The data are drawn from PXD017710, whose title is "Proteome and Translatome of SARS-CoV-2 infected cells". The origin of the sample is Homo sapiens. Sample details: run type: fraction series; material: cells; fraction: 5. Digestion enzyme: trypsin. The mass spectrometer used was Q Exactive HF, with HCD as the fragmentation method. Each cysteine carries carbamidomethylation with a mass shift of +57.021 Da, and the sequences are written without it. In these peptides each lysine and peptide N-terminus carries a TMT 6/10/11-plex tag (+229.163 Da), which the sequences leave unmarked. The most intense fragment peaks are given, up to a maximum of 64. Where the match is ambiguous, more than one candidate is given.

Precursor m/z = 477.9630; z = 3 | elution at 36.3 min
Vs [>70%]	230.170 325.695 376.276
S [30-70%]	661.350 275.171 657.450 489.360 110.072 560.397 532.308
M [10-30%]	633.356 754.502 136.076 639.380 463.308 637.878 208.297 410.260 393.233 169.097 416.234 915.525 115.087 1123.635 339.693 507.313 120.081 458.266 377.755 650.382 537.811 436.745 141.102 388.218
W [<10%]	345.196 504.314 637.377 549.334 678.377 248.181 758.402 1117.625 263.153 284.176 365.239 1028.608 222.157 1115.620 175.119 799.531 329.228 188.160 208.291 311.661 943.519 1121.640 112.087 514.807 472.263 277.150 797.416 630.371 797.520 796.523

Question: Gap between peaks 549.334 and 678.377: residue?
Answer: Taking the difference yields 129.043, in agreement with glutamate (E), residue mass 129.043.

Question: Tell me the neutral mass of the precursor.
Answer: It is 1430.867 Da, since (m/z − 1.00728) × 3 gives that value.

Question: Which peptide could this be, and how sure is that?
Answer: YREPPALK - 99%

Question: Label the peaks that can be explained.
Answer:
- cleaved tag, 230.170
- y1, 376.276
- b3-NH3, 661.350
- b2++, 275.171
- y4, 657.450
- y2, 489.360
- y3, 560.397
- b2-NH3, 532.308
- y5, 754.502
- Y immonium, 136.076
- b1, 393.233
- int. PA, 169.097
- a6, 915.525
- b3++, 339.693
- y5++, 377.755
- a3, 650.382
- b5++, 436.745
- int. PA-CO, 141.102
- b4++, 388.218
- b2, 549.334
- b3, 678.377
- b4-NH3, 758.402
- a1, 365.239
- y4++, 329.228
- b6, 943.519
- R-NH3 immonium, 112.087
- b6++, 472.263

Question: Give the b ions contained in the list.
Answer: b1, b2, b3, b4, b5 and b6.

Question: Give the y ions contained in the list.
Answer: y1, y2, y3, y4 and y5.

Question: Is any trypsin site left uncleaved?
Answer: The count is 1, after R2.